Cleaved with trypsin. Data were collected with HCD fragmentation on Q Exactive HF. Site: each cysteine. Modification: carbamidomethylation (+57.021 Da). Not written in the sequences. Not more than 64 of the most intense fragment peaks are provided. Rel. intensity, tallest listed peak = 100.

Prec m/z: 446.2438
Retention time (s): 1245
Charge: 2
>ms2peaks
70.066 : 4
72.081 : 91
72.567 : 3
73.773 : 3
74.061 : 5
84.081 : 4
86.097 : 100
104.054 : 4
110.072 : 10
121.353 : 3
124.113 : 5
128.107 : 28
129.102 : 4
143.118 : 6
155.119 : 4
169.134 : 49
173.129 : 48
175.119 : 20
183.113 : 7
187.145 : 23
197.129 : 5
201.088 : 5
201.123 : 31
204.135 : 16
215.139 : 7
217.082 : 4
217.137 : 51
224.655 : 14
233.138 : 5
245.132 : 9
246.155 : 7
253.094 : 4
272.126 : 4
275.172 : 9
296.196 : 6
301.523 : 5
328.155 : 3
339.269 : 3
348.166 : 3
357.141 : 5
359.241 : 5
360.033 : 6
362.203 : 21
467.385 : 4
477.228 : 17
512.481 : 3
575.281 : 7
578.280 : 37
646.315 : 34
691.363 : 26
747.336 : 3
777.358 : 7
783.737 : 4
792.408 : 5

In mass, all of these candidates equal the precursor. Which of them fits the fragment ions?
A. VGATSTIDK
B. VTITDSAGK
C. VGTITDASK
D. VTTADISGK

VTITDSAGK, option B.

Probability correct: 99%
Assigned peaks:
86.097	imm(L/I)
72.081	imm(V)
173.129	a2
578.280	y6
201.123	b2
691.363	y7
187.145	TI-CO internal
362.203	y4
477.228	y5
204.135	y2
275.172	y3
183.113	b2-H2O
215.139	TI internal
296.196	b3-H2O
197.129	TI-H2O internal
74.061	imm(T)
792.408	y8
84.081	imm(K-NH3)
129.102	y1-H2O
217.082	TD internal